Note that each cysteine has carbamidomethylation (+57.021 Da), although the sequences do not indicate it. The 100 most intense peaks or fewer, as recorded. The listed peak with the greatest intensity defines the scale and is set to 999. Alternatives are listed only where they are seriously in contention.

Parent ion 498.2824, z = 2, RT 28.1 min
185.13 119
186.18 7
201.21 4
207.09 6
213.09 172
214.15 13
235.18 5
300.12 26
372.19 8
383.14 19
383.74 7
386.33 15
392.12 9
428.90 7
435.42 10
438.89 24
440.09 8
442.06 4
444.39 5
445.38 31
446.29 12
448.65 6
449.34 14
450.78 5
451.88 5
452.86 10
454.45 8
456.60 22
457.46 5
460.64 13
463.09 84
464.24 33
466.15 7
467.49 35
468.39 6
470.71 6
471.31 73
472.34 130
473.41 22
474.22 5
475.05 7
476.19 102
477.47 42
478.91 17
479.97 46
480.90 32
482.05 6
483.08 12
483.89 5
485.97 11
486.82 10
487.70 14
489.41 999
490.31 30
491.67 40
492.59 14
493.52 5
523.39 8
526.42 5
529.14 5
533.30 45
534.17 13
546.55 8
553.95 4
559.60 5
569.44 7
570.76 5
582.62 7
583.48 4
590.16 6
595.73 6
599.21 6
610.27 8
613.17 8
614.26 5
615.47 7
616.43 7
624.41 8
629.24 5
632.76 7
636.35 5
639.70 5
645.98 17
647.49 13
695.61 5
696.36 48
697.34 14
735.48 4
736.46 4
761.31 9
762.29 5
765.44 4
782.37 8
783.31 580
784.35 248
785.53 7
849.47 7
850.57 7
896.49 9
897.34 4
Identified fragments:
533.30  y5
696.36  y6 +Y
783.31  y7 +S
213.09  b2 +VL
300.12  b3 +S
463.09  b4 +Y
185.13  a2
489.41  p-H2O^2
464.24  b4 iso1
534.17  y5 iso1
697.34  y6 iso1
784.35  y7 iso1
Proposed peptide: VLSYFPAAK
Confidence: 99%
Chemical formula: C49H74N10O12; Theoretical neutral mass: 994.5488 Da; Mass error: +1.5 ppm; Intensity explained: 66%; Cleavages seen: 3 of 8; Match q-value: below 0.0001

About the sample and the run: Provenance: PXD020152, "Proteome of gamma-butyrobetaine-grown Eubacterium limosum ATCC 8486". The sample derives from Eubacterium limosum. Enzyme used for proteolysis: trypsin. Instrument | Orbitrap Fusion. Fragment tolerance: 0.5 m/z.